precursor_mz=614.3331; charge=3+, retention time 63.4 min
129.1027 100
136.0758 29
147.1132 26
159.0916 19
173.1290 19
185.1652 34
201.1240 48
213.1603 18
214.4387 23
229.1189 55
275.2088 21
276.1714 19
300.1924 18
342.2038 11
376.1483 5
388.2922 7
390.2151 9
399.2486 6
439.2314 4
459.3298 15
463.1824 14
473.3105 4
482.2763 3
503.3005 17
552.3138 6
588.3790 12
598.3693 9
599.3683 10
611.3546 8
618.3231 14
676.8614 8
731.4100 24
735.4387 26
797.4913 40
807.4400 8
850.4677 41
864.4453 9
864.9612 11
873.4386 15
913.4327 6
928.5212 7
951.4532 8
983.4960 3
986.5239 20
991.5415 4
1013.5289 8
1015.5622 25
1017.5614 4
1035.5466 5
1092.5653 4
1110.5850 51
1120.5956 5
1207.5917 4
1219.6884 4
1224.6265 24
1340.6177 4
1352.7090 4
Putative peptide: IDLFKNPYDFEAIKK
Reliability: 99%
Modified residues: none
Chemical formula: C88H133N19O24
Calculated monoisotopic mass: 1839.9771 Da
Mass error: +0.2 ppm
Protein match: Merozoite surface protein 1 (MSP1, Q8I0U8)
Stretches of unproven order: none
Fragment ions:
| m/z | ion |
|---|---|
| 147.1132 | y1 |
| 275.2088 | y2 |
| 388.2922 | y3 |
| 459.3298 | y4 |
| 588.3790 | y5 |
| 735.4387 | y6 |
| 850.4677 | y7 |
| 1013.5289 | y8 |
| 1110.5850 | y9 |
| 1224.6265 | y10 |
| 1352.7090 | y11 |
| 676.8614 | y11²⁺ |
| 864.4453 | y14²⁺ |
| 229.1189 | b2 |
| 342.2038 | b3 |
| 731.4100 | b6 |
| 129.1027 | y1-H2O |
| 1092.5653 | y9-H2O |
| 1207.5917 | y10-NH3 |
| 201.1240 | a2 |
| 276.1714 | internal-FK |
| 376.1483 | internal-PYD |
| 390.2151 | internal-FKN |
| 463.1824 | internal-DFEA |
| 503.3005 | internal-LFKN |
| 136.0758 | immonium Y |

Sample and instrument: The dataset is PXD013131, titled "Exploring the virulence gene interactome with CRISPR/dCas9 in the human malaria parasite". The biological material was derived from Plasmodium falciparum 3D7. Experimental condition: strain: 3D7. Cleavage enzyme: trypsin. Note that the data were acquired on Q Exactive HF-X with HCD fragmentation.